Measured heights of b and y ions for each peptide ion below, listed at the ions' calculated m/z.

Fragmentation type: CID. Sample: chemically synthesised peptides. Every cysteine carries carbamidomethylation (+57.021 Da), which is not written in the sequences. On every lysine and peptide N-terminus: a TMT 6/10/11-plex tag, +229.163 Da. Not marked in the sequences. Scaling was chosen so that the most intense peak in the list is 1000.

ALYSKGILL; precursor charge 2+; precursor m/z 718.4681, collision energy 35
pk 301.207 90 b1, pk 386.778 20 y5²⁺, pk 414.291 100 b2, pk 415.292 20 y4, pk 511.826 150 y7²⁺
pk 539.837 380 b6²⁺, pk 577.355 80 b3, pk 596.379 1000 b7²⁺, pk 652.921 960 b8²⁺, pk 664.387 30 b4
pk 772.549 40 y5, pk 859.581 110 y6, pk 1022.645 130 y7, pk 1135.729 90 y8

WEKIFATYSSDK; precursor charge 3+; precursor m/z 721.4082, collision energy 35
pk 376.276 730 y1, pk 416.250 70 b1, pk 451.779 310 b3²⁺, pk 491.303 180 y2, pk 508.321 550 b4²⁺
pk 545.292 170 b2, pk 574.295 20 y8²⁺, pk 578.335 340 y3, pk 581.855 710 b5²⁺, pk 617.373 1000 b6²⁺
pk 630.837 30 y9²⁺, pk 665.367 680 y4, pk 667.897 750 b7²⁺, pk 749.429 480 b8²⁺, pk 792.945 410 b9²⁺
pk 809.466 220 y10²⁺, pk 828.430 370 y5, pk 836.461 110 b10²⁺, pk 873.988 260 y11²⁺, pk 893.974 610 b11²⁺
pk 902.550 70 b3, pk 929.478 390 y6, pk 1000.515 280 y7, pk 1015.634 40 b4, pk 1147.583 180 y8
pk 1162.703 40 b5, pk 1233.740 30 b6, pk 1260.667 40 y9, pk 1334.787 30 b7

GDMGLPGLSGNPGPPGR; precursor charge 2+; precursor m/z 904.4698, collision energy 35
pk 287.192 20 b1, pk 376.196 10 y8²⁺, pk 402.219 260 b2, pk 426.246 40 y4, pk 483.267 10 y5
pk 504.765 20 y11²⁺, pk 533.259 80 b3, pk 580.320 190 y6, pk 590.281 390 b4, pk 694.363 20 y7
pk 703.365 490 b5, pk 703.864 110 y15²⁺, pk 751.385 60 y8, pk 800.417 20 b6, pk 838.417 110 y9
pk 857.439 50 b7, pk 951.501 30 y10, pk 970.523 70 b8, pk 1008.522 60 y11, pk 1057.555 40 b9
pk 1105.575 1000 y12, pk 1114.576 20 b10, pk 1218.659 50 y13, pk 1228.619 220 b11, pk 1275.680 110 y14
pk 1382.694 50 b13, pk 1406.721 220 y15, pk 1521.748 20 y16, pk 1633.821 20 b16

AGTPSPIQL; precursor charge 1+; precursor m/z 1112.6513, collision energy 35
pk 358.229 60 b2, pk 459.276 400 b3, pk 470.297 170 y4, pk 557.329 20 y5, pk 643.361 570 b5
pk 654.382 450 y6, pk 740.414 20 b6, pk 755.430 50 y7, pk 812.451 80 y8, pk 853.498 660 b7
pk 981.557 1000 b8

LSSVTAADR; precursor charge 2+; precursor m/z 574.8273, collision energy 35
pk 175.119 270 y1, pk 290.146 20 y2, pk 316.672 20 y6²⁺, pk 343.254 220 b1, pk 361.183 30 y3
pk 403.704 10 y8²⁺, pk 430.286 130 b2, pk 432.220 50 y4, pk 517.318 150 b3, pk 533.268 80 y5
pk 616.387 220 b4, pk 632.336 60 y6, pk 717.434 230 b5, pk 719.368 130 y7, pk 788.472 220 b6
pk 806.400 560 y8, pk 859.509 210 b7, pk 974.536 1000 b8

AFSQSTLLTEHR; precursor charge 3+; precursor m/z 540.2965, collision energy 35
pk 175.119 70 y1, pk 271.638 50 y4²⁺, pk 301.207 30 b1, pk 312.178 350 y2, pk 328.180 130 y5²⁺
pk 384.722 130 y6²⁺, pk 435.246 130 y7²⁺, pk 441.220 270 y3, pk 448.276 120 b2, pk 478.762 140 y8²⁺
pk 535.308 60 b3, pk 586.307 10 y10²⁺, pk 655.352 1000 y5, pk 659.841 10 y11²⁺, pk 663.366 290 b4
pk 722.885 110 b11²⁺, pk 750.398 160 b5, pk 768.436 320 y6, pk 851.446 320 b6, pk 869.484 90 y7
pk 956.516 80 y8, pk 964.530 200 b7, pk 1077.614 20 b8, pk 1307.704 20 b10

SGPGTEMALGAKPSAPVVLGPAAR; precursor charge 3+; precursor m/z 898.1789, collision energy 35
pk 317.202 30 b1, pk 374.224 30 b2, pk 414.246 15 y4, pk 528.298 15 b4, pk 781.983 61 y14²⁺
pk 782.488 61 y8, pk 828.463 15 b13²⁺, pk 867.035 151 y16²⁺, pk 879.541 242 y9, pk 889.429 45 b7
pk 907.498 106 b15²⁺, pk 950.578 61 y10, pk 960.466 136 b8, pk 968.074 61 y18²⁺, pk 1005.558 76 b17²⁺
pk 1032.595 30 y19²⁺, pk 1037.610 61 y11, pk 1073.550 136 b9, pk 1083.119 30 y20²⁺, pk 1111.635 91 b19²⁺
pk 1130.571 76 b10, pk 1134.663 1000 y12, pk 1140.145 61 b20²⁺, pk 1160.156 76 y22²⁺, pk 1188.672 91 b21²⁺
pk 1201.608 106 b11, pk 1224.190 30 b22²⁺, pk 1259.709 30 b23²⁺, pk 1491.921 45 y13, pk 1558.866 30 b12
pk 1619.979 61 y15